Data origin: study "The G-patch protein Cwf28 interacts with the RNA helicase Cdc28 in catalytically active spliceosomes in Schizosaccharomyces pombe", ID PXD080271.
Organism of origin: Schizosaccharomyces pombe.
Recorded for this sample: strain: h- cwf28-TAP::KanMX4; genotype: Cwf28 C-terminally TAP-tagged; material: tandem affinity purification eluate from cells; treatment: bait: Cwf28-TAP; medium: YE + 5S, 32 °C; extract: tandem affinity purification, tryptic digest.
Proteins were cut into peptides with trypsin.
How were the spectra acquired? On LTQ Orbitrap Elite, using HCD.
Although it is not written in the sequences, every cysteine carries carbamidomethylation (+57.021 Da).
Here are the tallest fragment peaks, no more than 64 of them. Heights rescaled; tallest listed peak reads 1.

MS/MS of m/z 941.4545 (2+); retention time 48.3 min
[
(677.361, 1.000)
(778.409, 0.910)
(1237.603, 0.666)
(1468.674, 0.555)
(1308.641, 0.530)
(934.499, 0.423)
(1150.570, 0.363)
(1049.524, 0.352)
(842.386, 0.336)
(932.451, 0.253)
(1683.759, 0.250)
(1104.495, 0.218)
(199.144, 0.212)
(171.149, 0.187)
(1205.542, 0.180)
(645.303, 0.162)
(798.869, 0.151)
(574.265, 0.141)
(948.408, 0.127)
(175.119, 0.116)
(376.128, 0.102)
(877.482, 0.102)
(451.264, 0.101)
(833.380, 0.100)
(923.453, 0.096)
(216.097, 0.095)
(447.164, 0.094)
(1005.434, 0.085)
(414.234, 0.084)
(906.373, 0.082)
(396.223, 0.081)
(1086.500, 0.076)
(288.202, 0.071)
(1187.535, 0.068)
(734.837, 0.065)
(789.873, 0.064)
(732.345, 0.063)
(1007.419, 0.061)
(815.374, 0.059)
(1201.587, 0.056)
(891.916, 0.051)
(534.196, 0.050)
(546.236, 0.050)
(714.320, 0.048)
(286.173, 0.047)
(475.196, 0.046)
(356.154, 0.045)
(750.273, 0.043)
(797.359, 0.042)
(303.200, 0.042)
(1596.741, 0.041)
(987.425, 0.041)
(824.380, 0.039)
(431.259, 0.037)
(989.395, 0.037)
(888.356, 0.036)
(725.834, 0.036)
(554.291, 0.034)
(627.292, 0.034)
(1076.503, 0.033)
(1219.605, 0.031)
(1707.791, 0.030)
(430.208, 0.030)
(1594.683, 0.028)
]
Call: VVSQCASTDGVTPEYLR, probability 99%
Elemental formula: C79H128N22O29S | Mass error: +0.3 ppm | Explained intensity: 91% | Bonds covered: 15 of 16 | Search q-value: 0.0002 | Neutral mass: 1880.894 Da | Order not shown by the fragments: P13-E14
Peaks accounted for: {"677.36": "y5", "778.41": "y6", "1237.60": "y11", "1468.67": "y13", "1308.64": "y12", "934.50": "y8", "1150.57": "y10", "1049.52": "y9", "842.39": "y15^2", "932.45": "prec-H2O^2", "1683.76": "y15", "1104.50": "b11", "199.14": "b2", "171.15": "a2", "1205.54": "b12", "645.30": "b6", "798.87": "y14^2", "574.27": "b5", "948.41": "b9", "175.12": "y1", "376.13": "SQC internal", "877.48": "y7", "451.26": "y3", "833.38": "b8", "216.10": "SQ internal", "447.16": "SQCA internal", "1005.43": "b10", "414.23": "b4", "396.22": "b4-H2O", "1086.50": "b11-H2O", "288.20": "y2", "1187.54": "b12-H2O", "734.84": "y13^2", "789.87": "y14-H2O^2", "815.37": "b8-H2O", "891.92": "y16^2", "714.32": "b7-H2O", "286.17": "b3", "475.20": "VSQC internal", "1596.74": "y14", "987.43": "b10-H2O", "725.83": "y13-H2O^2", "627.29": "b6-H2O", "1076.50": "a11", "1219.61": "y11-H2O", "1707.79": "b16"}